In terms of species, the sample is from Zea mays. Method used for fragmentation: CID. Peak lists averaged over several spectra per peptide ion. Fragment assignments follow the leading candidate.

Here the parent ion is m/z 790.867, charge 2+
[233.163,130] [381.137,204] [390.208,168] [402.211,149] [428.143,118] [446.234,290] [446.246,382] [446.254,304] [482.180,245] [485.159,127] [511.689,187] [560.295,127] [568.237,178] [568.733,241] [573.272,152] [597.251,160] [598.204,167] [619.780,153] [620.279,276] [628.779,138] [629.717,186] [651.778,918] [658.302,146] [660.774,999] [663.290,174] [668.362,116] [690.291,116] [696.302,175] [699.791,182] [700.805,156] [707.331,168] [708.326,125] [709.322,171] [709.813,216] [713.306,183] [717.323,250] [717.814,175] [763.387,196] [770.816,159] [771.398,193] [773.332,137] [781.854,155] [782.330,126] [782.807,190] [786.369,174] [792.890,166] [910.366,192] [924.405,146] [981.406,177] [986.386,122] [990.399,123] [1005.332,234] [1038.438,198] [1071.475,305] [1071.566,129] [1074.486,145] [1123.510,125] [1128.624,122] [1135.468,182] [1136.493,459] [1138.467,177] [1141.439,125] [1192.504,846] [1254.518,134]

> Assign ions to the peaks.
446.25	y4
560.30	y5 +N
707.33	y6 +M(+15.99)
1038.44	y9 +DTD
568.24	y10²⁺ +P
1192.50	y11 +G
660.77	y12²⁺ +Q
717.32	y13²⁺ +L
446.23	b4
658.30	b6 +PD
1135.47	b10
690.29	y6-NH3
1071.48	y10-CH4SO
628.78	y12-CH4SO²⁺
651.78	y12-H2O²⁺
708.33	y13-H2O²⁺
233.16	a2
781.85	p-H2O²⁺
782.33	p-NH3²⁺
568.73	y10²⁺ M+1
717.81	y13²⁺ M+1

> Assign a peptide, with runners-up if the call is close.
FLQGPDTDM(+15.99)NEVAK
Probability: 0.99
Other contenders: none close